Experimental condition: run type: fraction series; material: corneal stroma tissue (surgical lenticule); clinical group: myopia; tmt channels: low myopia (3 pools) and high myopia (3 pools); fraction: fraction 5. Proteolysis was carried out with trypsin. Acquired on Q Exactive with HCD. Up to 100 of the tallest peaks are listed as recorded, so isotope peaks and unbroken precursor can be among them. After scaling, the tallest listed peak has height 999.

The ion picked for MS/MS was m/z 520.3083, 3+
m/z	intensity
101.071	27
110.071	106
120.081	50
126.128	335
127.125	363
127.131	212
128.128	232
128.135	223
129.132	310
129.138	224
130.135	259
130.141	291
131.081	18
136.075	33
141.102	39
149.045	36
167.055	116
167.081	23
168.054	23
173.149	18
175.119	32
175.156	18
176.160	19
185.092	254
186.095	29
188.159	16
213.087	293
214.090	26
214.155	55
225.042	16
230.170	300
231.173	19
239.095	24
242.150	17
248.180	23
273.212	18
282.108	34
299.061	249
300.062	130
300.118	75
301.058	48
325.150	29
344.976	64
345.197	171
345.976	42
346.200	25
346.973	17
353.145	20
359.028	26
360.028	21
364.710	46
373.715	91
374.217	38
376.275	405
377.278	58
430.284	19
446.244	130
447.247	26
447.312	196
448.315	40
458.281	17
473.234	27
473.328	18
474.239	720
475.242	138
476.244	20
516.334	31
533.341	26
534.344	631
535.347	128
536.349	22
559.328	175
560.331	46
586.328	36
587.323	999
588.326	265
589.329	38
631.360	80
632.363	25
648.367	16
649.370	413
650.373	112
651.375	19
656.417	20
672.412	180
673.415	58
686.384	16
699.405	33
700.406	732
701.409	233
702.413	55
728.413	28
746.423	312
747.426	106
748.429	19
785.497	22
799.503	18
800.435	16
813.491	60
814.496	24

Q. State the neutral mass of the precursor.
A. Take the m/z, subtract 1.00728, multiply what remains by 3, and you get 1557.903 Da.

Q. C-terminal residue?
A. K, lysine.

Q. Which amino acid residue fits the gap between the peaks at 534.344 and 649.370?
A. The residue mass of aspartate (D) is 115.027, which matches the gap of 115.026.

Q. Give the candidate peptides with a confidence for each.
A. (tmt)-DELLIPDSAK(tmt)
How sure: very strong

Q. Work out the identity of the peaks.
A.
126.128 → reporter
127.125 → reporter
127.131 → reporter
128.128 → reporter
128.135 → reporter
129.132 → reporter
129.138 → reporter
130.135 → reporter
130.141 → reporter
185.092 → internal PD-CO
186.095 → internal PD-CO iso1
213.087 → internal PD
214.090 → internal PD iso1
230.170 → cleaved tag
231.173 → cleaved tag iso1
282.108 → internal PDS-H2O
300.118 → internal PDS
345.197 → b1
346.200 → b1 iso1
364.710 → y5-H2O++
373.715 → y5++
374.217 → y5++ iso1
376.275 → y1
377.278 → y1 iso1
430.284 → y2-NH3
446.244 → a2
447.247 → a2 iso1
447.312 → y2
448.315 → y2 iso1
474.239 → b2
475.242 → b2 iso1
476.244 → b2 iso2
516.334 → y3-H2O
534.344 → y3
535.347 → y3 iso1
536.349 → y3 iso2
559.328 → a3
560.331 → a3 iso1
587.323 → b3
588.326 → b3 iso1
589.329 → b3 iso2
631.360 → y4-H2O
632.363 → y4-H2O iso1
649.370 → y4
650.373 → y4 iso1
651.375 → y4 iso2
672.412 → a4
673.415 → a4 iso1
700.406 → b4
701.409 → b4 iso1
702.413 → b4 iso2
728.413 → y5-H2O
746.423 → y5
747.426 → y5 iso1
748.429 → y5 iso2
785.497 → a5
813.491 → b5
814.496 → b5 iso1

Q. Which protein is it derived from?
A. Transforming growth factor-beta-induced protein ig-h3 (TGFBI, Q15582), residues 368 to 377.

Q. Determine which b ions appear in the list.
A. b1, b2, b3, b4 and b5.

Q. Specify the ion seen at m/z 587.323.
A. It is b3 at m/z 587.323: the first 3 residues (DEL), charge 1+.